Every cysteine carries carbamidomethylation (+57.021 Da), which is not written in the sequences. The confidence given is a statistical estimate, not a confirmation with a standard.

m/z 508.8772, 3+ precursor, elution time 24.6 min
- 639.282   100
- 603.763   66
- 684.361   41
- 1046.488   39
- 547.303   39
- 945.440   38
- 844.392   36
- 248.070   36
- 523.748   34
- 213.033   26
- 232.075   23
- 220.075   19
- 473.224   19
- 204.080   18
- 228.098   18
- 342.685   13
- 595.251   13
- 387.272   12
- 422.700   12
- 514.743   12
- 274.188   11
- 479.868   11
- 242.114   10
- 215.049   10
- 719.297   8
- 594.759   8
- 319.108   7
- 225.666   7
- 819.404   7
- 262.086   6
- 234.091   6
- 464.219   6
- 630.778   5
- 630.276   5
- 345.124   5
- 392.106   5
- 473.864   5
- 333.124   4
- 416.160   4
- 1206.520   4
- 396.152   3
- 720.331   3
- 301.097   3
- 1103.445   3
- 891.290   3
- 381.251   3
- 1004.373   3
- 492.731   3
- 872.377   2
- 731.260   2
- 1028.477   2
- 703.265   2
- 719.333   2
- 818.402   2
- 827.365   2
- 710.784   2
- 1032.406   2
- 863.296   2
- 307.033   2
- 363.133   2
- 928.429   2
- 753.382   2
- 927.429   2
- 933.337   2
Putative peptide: SCACTTCHCIVR
Confidence: secure
Next best: nothing close
Modifications: only the fixed ones
Matched intensity: 84%
Bond coverage: 10 of 11
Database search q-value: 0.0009
Measured neutral mass: 1523.610 Da
Order taken from the database: V11-R12
Assignments: y2 274.188 | y3 387.272 | y4 547.303 | y5 684.361 | y5++ 342.685 | y6 844.392 | y6++ 422.700 | y7 945.440 | y7++ 473.224 | y8 1046.488 | y8++ 523.748 | y9 1206.520 | y9++ 603.763 | y10++ 639.282 | y11++ 719.297 | y11+++ 479.868 | b2 248.070 | b3 319.108 | y6-NH3 827.365 | y7-H2O 927.429 | y7-H2O++ 464.219 | y8-H2O 1028.477 | y8-H2O++ 514.743 | y9-H2O++ 594.759 | y9-NH3++ 595.251 | y10-H2O++ 630.276 | y11-NH3++ 710.784 | b3-H2O 301.097 | a2 220.075 | CA-CO internal 204.080 | CA internal 232.075 | CT-CO internal 234.091 | CT internal 262.086 | ACT internal 333.124 | CTT-H2O internal 345.124 | CTT internal 363.133 | CAC internal 392.106 | y10-H2O++ iso1 630.778 | y7-H2O iso1 928.429

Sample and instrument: The peptides come from proteins digested with trypsin. The fragmentation method was HCD, and the measurements were made on Orbitrap Exploris 480.